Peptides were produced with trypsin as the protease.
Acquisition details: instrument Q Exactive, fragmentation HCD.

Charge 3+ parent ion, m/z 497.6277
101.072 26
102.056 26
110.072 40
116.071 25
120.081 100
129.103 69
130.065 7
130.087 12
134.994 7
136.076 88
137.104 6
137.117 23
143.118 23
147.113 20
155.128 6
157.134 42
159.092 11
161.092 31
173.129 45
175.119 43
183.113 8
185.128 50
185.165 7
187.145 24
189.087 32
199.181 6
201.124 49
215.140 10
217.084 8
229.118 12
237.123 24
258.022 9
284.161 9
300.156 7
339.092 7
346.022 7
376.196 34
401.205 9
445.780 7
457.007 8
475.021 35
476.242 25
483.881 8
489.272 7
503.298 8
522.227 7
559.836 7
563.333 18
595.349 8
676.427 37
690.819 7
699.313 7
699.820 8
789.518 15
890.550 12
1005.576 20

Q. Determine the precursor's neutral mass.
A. Neutral mass = 3 × (m/z − 1.00728) = 1489.861 Da.

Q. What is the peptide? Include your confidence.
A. TSIAIDTIINQK[Label:13C(6)15N(2)]R[Label:13C(6)15N(4)]
Confidence in the match: very high

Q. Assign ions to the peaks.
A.
y1 185.128
y4 563.333
y5 676.427
y6 789.518
y7 890.550
y7++ 445.780
y8 1005.576
y8++ 503.298
y9++ 559.836
y10++ 595.349
b2 189.087
b3-H2O 284.161
a2 161.092
int. AID 300.156
int. AIDT 401.205
imm(Q) 101.072

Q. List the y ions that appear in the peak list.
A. y1, y4, y5, y6, y7, y8, y9 and y10.

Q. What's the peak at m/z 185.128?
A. For m/z 185.128, the assignment is y1: the last residue (R), charge 1+.